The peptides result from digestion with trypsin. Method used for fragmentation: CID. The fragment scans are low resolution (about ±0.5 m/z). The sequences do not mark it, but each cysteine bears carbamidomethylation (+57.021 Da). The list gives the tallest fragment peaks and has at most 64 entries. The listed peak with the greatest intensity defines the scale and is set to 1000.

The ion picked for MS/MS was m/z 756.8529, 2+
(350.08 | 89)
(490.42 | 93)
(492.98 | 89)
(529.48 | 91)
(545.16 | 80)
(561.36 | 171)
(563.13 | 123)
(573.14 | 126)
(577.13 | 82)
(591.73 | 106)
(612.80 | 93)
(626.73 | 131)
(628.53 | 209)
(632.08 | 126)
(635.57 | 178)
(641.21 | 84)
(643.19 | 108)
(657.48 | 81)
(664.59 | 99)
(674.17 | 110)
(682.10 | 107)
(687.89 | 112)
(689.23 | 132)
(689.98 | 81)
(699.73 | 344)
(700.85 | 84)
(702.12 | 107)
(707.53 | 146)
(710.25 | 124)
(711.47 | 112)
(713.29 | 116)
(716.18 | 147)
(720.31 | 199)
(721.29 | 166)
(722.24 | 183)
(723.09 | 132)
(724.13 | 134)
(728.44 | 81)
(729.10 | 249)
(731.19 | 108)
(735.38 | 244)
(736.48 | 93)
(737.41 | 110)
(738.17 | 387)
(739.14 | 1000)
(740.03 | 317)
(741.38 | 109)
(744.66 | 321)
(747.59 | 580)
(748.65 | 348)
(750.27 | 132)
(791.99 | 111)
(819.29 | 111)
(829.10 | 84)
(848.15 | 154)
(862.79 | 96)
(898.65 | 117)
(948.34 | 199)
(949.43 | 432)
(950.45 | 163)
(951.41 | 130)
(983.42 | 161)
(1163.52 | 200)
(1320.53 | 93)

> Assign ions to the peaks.
490.42 y4, 819.29 y7, 948.34 y8, 1163.52 y10, 632.08 y11²⁺, 713.29 y12²⁺, 350.08 b3, 1320.53 b12-H2O, 747.59 parent-H2O²⁺

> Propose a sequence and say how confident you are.
SYVSQEDVDMAIR
Match probability: 98%
Close rivals: none in contention

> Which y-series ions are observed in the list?
y4, y7, y8, y10, y11 and y12.

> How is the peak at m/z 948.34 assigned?
m/z 948.34: y8, the last 8 residues (EDVDMAIR), charge 1+.